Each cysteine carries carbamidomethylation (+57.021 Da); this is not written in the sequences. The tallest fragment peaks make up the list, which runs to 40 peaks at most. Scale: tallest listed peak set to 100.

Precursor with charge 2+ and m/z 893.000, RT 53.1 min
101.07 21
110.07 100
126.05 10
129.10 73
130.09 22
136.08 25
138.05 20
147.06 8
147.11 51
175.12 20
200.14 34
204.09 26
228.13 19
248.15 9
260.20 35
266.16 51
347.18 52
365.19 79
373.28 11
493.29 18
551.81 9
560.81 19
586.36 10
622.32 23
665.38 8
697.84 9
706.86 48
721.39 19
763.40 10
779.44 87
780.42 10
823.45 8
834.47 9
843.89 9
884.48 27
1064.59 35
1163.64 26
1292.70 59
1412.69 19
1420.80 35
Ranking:
- NIHKQ[Deamidated]VIQSAYEIIK - very strong, 99%
Mods: deamidation on Q5
Molecular formula: C81H133N21O24
Calculated monoisotopic mass: 1783.9832 Da
Protein match: L-lactate dehydrogenase C chain (LDHC, P07864)
Ions assigned: 101.07 = immonium Q | 110.07 = immonium H | 129.10 = y1-H2O | 130.09 = y1-NH3 | 136.08 = immonium Y | 147.11 = y1 | 200.14 = a2 | 228.13 = b2 | 260.20 = y2 | 266.16 = HK internal | 347.18 = b3-H2O | 365.19 = b3 | 373.28 = y3 | 493.29 = b4 | 551.81 = b10-H2O++ | 560.81 = b10++ | 622.32 = b5 | 665.38 = y5 | 697.84 = b12-H2O++ | 706.86 = b12++ | 721.39 = b6 | 763.40 = b13++ | 779.44 = y13++ | 823.45 = y7 | 834.47 = b7 | 884.48 = precursor-NH3++ | 1064.59 = y9 | 1292.70 = y11 | 1412.69 = b12 | 1420.80 = y12

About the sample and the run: This sample is of Homo sapiens origin. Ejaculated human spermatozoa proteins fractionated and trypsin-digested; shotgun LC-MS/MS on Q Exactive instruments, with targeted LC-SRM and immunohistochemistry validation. Experimental condition: material: ejaculated spermatozoa. Digestion enzyme: trypsin. Dissociation method: HCD.